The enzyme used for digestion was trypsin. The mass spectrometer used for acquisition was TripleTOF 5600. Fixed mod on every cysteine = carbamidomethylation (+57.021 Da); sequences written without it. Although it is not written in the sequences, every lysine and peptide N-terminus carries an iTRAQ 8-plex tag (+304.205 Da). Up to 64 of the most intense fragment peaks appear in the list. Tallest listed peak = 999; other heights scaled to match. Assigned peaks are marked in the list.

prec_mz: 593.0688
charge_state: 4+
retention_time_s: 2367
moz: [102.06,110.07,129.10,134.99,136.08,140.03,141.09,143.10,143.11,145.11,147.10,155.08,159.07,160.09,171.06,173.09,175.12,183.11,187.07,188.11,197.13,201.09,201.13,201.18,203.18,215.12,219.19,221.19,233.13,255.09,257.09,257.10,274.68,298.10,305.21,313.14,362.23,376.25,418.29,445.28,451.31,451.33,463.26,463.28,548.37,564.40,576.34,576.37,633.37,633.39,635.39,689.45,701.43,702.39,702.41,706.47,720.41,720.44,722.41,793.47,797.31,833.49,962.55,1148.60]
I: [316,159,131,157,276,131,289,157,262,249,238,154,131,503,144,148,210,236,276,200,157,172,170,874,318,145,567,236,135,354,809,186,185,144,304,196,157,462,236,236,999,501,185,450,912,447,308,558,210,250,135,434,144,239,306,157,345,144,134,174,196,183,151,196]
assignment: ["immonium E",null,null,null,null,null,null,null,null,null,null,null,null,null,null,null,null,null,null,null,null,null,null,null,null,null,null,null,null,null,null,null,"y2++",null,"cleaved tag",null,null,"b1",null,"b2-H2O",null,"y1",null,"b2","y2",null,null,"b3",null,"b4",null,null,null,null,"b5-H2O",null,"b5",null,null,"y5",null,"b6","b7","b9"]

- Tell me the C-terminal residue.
  K = lysine.

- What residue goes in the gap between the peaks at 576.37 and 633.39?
  The two peaks differ by 57.02; this matches glycine (G), residue mass 57.02.

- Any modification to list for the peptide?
  The answer is no.

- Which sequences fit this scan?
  {"ASLGSLEGEVEAEASSPK": "99%"}

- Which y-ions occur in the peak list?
  y1, y2 and y5.